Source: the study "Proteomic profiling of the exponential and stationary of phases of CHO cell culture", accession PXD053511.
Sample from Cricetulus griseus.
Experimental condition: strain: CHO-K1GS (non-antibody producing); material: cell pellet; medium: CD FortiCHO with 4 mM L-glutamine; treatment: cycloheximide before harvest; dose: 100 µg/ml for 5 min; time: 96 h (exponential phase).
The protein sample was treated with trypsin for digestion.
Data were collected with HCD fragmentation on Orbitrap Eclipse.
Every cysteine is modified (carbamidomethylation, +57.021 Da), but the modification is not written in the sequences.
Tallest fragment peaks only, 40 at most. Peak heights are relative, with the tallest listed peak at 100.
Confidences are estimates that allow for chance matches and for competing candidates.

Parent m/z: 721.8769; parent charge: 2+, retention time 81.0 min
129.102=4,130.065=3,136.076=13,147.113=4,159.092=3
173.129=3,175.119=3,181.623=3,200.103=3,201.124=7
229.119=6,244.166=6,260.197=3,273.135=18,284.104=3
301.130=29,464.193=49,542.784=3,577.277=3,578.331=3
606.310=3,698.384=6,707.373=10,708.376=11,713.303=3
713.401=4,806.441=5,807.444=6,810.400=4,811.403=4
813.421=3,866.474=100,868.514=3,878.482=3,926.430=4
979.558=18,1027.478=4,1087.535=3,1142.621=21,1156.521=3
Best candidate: NWYLPAPEISPR
Chance of being right: 90%
Could also be: none
PTMs: none
Chemical formula: C68H99N17O18
Calculated monoisotopic mass: 1441.7354 Da
Mass error: +2.7 ppm
Backbone bonds with an ion: 5 of 11
Residues whose order the peaks leave open: N1-W2, P5-A6, P7-P11
Fragment matches: {"imm(Y)": 136.076, "imm(W)": 159.092, "internal IS-CO": 173.129, "y_1+": 175.119, "internal IS": 201.124, "a_2+": 273.135, "b_2-NH3+": 284.104, "b_2+": 301.130, "b_3+": 464.193, "b_4+": 577.277, "y_6+": 698.384, "y_8+": 866.474, "y_9+": 979.558, "y_10+": 1142.621}
Probable co-eluting peptide: HVDLLEVAQETDGFSGSDLK, charge 3, m/z 720.69; its peaks: y_1+ 147.113, y_2+ 260.197, b_5+ 578.331, y_6+ 606.310, b_6+ 707.373, b_7+ 806.441, y_8+ 810.400